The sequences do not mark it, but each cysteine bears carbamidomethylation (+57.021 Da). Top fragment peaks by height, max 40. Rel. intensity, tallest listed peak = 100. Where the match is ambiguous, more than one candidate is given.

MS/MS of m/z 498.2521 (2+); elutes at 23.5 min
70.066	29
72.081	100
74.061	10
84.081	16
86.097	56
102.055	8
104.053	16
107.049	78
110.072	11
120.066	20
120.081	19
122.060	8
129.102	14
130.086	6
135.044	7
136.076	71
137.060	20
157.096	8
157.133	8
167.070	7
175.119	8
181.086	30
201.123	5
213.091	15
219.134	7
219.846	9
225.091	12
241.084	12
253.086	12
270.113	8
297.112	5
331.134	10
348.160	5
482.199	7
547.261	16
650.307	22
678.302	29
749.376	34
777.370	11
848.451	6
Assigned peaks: y1 +T (120.066), y2 +V (219.134), b5 (547.261), b6 +M (678.302), b7 +V (777.370), y1-H2O (102.055), y2-H2O (201.123), a6 (650.307), a7 (749.376), Imm-V (72.081), Imm-T (74.061), Imm-M (104.053), Imm-F (120.081)
Candidate: RGEGFMVVT [near certain, 98%]
Modifications: none
Mass error: -1.0 ppm
Intensity explained: 38%
Cleavages seen: 4 of 8
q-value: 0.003
Protein: Plasma membrane ATPase 1 (PMA1, P05030)
Protein positions: 253-261
Species: Saccharomyces cerevisiae
Observed mass: 994.490 Da
Peptide ends: one end was not made by the enzyme

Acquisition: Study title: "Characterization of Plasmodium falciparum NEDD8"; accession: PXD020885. The sample was prepared from Saccharomyces cerevisiae. Sample details: strain: BY4741; material: anti-HA immunoprecipitate of cell lysate; genotype: rub1 deletion expressing HA-tagged P. falciparum NEDD8; treatment: anti-HA immunoprecipitation; medium: YPD; extract: in-gel tryptic digest. Enzyme used for proteolysis: trypsin. Recorded with HCD fragmentation (instrument: Q Exactive HF).